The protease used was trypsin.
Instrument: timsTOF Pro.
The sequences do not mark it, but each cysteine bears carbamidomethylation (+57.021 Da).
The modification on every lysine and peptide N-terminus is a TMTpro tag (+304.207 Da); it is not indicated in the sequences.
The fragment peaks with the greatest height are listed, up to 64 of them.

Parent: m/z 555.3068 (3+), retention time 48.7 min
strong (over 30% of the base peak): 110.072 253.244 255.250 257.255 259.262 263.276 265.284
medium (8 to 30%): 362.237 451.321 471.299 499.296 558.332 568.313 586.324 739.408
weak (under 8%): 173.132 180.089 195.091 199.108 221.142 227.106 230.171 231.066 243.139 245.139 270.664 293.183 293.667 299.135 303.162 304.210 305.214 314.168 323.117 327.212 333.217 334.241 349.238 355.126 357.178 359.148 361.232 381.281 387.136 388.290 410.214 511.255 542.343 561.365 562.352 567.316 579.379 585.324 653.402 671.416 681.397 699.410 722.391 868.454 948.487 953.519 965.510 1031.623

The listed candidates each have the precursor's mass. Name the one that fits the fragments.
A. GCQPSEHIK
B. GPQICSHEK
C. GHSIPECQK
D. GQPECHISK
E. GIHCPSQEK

C, which is GHSIPECQK. Compare the matched b and y ions: 2 for A, 2 for B, 10 for C, 2 for D and 2 for E.

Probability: 99%
Peak annotations: Imm-H (110.072); b3 (586.324); b2 (499.296); b1 (362.237); a2 (471.299); a3 (558.332); b3-H2O (568.313); y1 (451.321); y3 (739.408); y2 (579.379); y2-NH3 (562.352); a4 (671.416); y4 (868.454); y5 (965.510); intact tag (305.214); b4 (699.410); internal PEC (387.136); b4-H2O (681.397); a1 (334.241); y5-NH3 (948.487); b3^2 (293.667); y3-NH3 (722.391); y2-H2O (561.365)